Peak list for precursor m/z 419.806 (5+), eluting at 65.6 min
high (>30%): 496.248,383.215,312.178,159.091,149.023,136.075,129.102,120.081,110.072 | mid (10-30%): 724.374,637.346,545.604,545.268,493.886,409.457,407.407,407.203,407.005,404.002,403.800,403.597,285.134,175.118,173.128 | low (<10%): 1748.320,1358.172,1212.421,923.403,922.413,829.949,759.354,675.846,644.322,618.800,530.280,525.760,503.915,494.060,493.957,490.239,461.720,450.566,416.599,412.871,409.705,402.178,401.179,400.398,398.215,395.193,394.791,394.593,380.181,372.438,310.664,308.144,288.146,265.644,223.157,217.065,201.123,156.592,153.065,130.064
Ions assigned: y1 +R = 175.118, y2 +H = 312.178, y2 2+ = 156.592, y3 +A = 383.215, y4 +F = 530.280, y4 2+ = 265.644, y5 +N = 644.322, y6 +D = 759.354, y6 2+ = 380.181, y7 +Y = 922.413, y7 2+ = 461.720, y7 3+ = 308.144, y8 2+ +K = 525.760, y9 2+ +W = 618.800, y9 3+ = 412.871, y10 3+ +I = 450.566, y11 3+ +H = 496.248, y12 3+ +F = 545.268, parent-CH4SO 5+ = 407.005, TV-CO internal = 173.128, TV internal = 201.123, FH internal = 285.134, FHI internal = 398.215, immonium H = 110.072, immonium F = 120.081, immonium Y = 136.075, immonium W = 159.091, parent-CH4SO 5+ 13C = 407.203, parent-CH4SO 5+ 13C2 = 407.407, y12 3+ 13C = 545.604
Peptide call: M[Oxidation]NTVFHIWKYDNFAHR (confidence 0.99)
Mods: oxidation on M1
Calculated mass: 2093.9894 Da
Share of listed intensity explained: 63%
Bonds covered: 12 of 15
Protein match: Protein NipSnap homolog 3A (NIPSNAP3A, Q9UFN0)
Measured neutral mass: 2093.994 Da
Order not shown by the fragments: M1-V4

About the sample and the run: The sample analysed here came from Homo sapiens. Recorded for this sample: clinical group: acute myeloid leukemia; method: Q Exactive LC-MS/MS. Proteolysis was carried out with trypsin. For these spectra the fragmentation method was HCD.